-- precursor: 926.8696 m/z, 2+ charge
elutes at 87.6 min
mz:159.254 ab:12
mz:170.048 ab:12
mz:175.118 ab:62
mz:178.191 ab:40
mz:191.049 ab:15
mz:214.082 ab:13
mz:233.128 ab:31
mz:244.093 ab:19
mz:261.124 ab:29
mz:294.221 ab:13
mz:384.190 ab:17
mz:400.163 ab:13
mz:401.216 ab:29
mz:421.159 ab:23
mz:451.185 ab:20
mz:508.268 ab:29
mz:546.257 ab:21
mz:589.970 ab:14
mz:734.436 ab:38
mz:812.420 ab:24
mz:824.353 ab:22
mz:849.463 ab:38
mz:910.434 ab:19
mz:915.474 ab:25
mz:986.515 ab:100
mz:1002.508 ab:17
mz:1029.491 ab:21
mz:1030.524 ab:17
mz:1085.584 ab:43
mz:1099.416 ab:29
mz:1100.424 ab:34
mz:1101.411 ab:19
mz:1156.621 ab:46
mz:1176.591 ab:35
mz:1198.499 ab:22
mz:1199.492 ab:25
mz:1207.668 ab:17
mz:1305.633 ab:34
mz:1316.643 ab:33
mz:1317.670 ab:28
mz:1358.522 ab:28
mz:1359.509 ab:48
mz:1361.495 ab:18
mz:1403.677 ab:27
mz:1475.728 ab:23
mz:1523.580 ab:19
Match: FSPYC[Carbamidomethyl]VC[Carbamidomethyl]DYMEPER (prob. 90%)
Calculated monoisotopic mass: 1851.7266 Da
Error: -1.1 ppm
Matched intensity: 21%
Bonds covered: 6 of 13
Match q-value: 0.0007
Protein: Tuberin (TSC2, P49815)
Interpreted peaks: y(1) = 175.118; y(3)-NH3 = 384.190; y(3) = 401.216; y(6) = 824.353; y(8) = 1099.416; y(8)+i = 1100.424; y(9) = 1198.499; y(9)+i = 1199.492; y(10) = 1358.522

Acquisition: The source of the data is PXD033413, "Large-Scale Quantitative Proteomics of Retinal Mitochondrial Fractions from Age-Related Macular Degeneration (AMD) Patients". Species: Homo sapiens. Sample conditions: material: retinal pigment epithelium, organelle-enriched fraction; clinical group: early AMD (Minnesota Grading System stage 2). Peptides were generated by digestion with trypsin. Mass spectrometer used: Orbitrap Fusion Lumos.